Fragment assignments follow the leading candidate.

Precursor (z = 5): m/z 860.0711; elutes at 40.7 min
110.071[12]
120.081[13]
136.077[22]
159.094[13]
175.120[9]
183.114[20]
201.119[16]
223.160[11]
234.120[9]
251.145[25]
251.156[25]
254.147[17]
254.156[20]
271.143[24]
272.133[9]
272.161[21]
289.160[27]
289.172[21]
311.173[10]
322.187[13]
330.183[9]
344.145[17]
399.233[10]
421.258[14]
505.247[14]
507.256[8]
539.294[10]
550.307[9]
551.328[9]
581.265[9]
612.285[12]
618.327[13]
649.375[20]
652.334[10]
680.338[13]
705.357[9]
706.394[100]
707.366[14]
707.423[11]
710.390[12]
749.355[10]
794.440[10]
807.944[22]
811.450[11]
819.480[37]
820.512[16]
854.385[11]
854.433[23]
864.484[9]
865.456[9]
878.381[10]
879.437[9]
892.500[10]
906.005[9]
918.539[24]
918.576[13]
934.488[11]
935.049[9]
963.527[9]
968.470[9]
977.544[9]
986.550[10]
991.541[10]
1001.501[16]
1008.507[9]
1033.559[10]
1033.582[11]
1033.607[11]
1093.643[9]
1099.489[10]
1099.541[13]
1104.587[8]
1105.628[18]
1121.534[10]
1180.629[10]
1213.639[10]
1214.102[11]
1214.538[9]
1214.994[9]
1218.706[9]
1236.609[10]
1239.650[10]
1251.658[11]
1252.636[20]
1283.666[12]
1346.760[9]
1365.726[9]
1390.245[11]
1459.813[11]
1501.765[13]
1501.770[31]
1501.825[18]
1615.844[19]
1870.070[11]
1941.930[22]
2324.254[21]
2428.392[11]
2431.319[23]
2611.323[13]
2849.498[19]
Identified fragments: 175.12 y1 +R; 322.19 y2 +F; 421.26 y3 +V; 550.31 y4 +E; 649.38 y5 +V; 706.39 y6 +G; 819.48 y7 +L; 918.54 y8 +V; 1033.56 y9 +D; 1104.59 y10 +A; 1459.81 y13 +EII; 1283.67 y22^2; 2849.50 y25 +ALV; 272.16 b3 +LSA; 183.11 b2-H2O; 254.15 b3-H2O; 1180.63 b12-NH3; 1501.83 b15-NH3; 807.94 b16-NH3^2; 271.14 int GNV; 110.07 immonium H; 120.08 immonium F
Possible peptides: {"LSALGNVIVTNDHIALVHPDLERETEEIIADVLGVEVFR": 0.90}
Precursor error: +9.1 ppm | Cleavages seen: 14 of 38 | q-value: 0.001 | Observed mass: 4295.319 Da | Order not shown by the fragments: L1-A3, L4-I14, A15-V17, H18-E26, E27-I29

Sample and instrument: Peptides were produced with trypsin as the protease.